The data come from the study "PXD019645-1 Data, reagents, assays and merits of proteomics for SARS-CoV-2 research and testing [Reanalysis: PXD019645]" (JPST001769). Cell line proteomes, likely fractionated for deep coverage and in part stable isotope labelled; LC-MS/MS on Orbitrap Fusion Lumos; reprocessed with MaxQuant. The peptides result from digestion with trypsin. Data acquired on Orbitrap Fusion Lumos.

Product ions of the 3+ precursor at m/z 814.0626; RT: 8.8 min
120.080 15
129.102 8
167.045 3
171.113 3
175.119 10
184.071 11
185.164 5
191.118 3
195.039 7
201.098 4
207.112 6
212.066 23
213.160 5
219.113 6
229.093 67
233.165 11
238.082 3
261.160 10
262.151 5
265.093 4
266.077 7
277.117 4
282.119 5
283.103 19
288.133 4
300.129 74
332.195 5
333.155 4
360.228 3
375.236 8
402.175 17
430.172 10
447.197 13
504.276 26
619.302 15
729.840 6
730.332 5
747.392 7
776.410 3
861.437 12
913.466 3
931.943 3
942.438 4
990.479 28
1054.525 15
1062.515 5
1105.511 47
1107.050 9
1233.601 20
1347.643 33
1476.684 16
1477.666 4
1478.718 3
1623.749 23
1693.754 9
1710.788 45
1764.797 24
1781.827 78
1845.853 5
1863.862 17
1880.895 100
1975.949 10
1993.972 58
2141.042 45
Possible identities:
1. NNAFIVASFENKDENKDEISR (secure, 99%)
PTMs: none | Molecular formula: C104H162N30O38 | Calculated mass: 2439.1666 Da | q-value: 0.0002 | Precursor neutral mass: 2439.166 Da | Order not shown by the fragments: none
Marked peaks: y1 (175.119), y2 (262.151), y3 (375.236), y4 (504.276), y5 (619.302), y6 (747.392), y7 (861.437), y8 (990.479), y9 (1105.511), y10 (1233.601), y11 (1347.643), y12 (1476.684), y13 (1623.749), y14 (1710.788), y15 (1781.827), y16 (1880.895), y17 (1993.972), y18 (2141.042), b2 (229.093), b3 (300.129), b4 (447.197), y12-H2O^2 (729.840), y12-NH3^2 (730.332), y15-NH3 (1764.797), y16-NH3 (1863.862), y16-H2O^2 (931.943), y17-H2O (1975.949), y18-NH3^2 (1062.515), b2-NH3 (212.066), b3-H2O (282.119), b3-NH3 (283.103), b4-NH3 (430.172), a2 (201.098), internal-VA (171.113), internal-IV-CO (185.164), internal-AF-CO (191.118), internal-IV (213.160), internal-AF (219.113), internal-FI-CO (233.165), internal-FI (261.160), internal-FE (277.117), internal-AFI (332.195), internal-NAF (333.155), internal-FIV (360.228), immonium F (120.080)